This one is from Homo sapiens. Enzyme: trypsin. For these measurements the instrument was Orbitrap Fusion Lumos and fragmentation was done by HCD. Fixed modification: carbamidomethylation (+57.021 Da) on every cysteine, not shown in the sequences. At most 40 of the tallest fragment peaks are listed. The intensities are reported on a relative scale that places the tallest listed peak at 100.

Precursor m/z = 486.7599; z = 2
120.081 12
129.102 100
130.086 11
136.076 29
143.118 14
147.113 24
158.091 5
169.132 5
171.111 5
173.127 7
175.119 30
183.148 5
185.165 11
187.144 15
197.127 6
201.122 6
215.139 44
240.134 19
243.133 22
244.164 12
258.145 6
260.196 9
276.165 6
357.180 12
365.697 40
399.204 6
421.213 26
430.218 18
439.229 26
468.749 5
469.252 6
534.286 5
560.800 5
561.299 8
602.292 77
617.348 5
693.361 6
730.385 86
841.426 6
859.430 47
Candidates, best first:
1. IEKYYTR (very strong, 99%)
Modified residues: none
Elemental formula: C45H69N11O13
Monoisotopic mass: 971.5076 Da
Precursor error: -2.4 ppm
Share of listed intensity explained: 61%
Backbone bonds with an ion: 6 of 6
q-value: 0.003
Protein: Small ribosomal subunit protein eS17 (RPS17, P08708)
Protein positions: 17-23
Species: Homo sapiens
Precursor neutral mass: 971.505 Da
Specificity: one end was not made by the enzyme
Stretches of unproven order: none
Ion assignments:
120.081 12 unknown
129.102 100 unknown
130.086 11 unknown
136.076 29 imm(Y)
143.118 14 unknown
147.113 24 unknown
158.091 5 y1-NH3
169.132 5 unknown
171.111 5 unknown
173.127 7 unknown
175.119 30 y1
183.148 5 unknown
185.165 11 unknown
187.144 15 unknown
197.127 6 unknown
201.122 6 unknown
215.139 44 a2
240.134 19 int. EK-H2O
243.133 22 b2
244.164 12 unknown
258.145 6 int. EK
260.196 9 unknown
276.165 6 y2
357.180 12 y5-NH3++
365.697 40 y5++
399.204 6 unknown
421.213 26 unknown
430.218 18 y6++
439.229 26 y3
468.749 5 unknown
469.252 6 unknown
534.286 5 b4
560.800 5 unknown
561.299 8 unknown
602.292 77 y4
617.348 5 unknown
693.361 6 unknown
730.385 86 y5
841.426 6 y6-H2O
859.430 47 y6